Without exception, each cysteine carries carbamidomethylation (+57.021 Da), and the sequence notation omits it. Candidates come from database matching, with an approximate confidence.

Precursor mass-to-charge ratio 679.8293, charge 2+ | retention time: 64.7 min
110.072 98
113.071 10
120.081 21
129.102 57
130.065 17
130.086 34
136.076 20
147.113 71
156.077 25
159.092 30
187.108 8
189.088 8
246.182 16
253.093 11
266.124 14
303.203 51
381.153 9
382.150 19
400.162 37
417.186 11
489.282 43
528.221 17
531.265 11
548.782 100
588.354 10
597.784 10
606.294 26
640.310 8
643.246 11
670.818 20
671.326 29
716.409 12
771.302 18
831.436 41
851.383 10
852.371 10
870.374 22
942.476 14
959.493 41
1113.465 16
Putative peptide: FDHQDQVWGVK
How sure: 99%
Not ruled out: n/a
Cleavages seen: 10 of 10
Protein: Superkiller complex protein 8 (SKIC8, Q9GZS3)
Residues: 271-281
Observed mass: 1357.644 Da
Peak assignments:
110.072	H immonium
120.081	F immonium
129.102	y1-H2O
130.086	y1-NH3
147.113	y1
159.092	W immonium
246.182	y2
253.093	DH internal
266.124	HQ internal
303.203	y3
381.153	DHQ internal
382.150	b3-H2O
400.162	b3
489.282	y4
528.221	b4
548.782	y9²⁺
588.354	y5
597.784	y10-NH3²⁺
606.294	y10²⁺
643.246	b5
670.818	precursor-H2O²⁺
716.409	y6
771.302	b6
831.436	y7
852.371	b7-H2O
870.374	b7
942.476	y8-NH3
959.493	y8
1113.465	b9

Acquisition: Source species: Homo sapiens. Conditions of this sample: material: peripheral blood mononuclear cell nuclear extract; treatment: none (nuclear proteome); extract: nuclear extract, FASP digest; method: label-free, SAX fractionation; fraction: SAX pH 6. Which fragmentation method? HCD.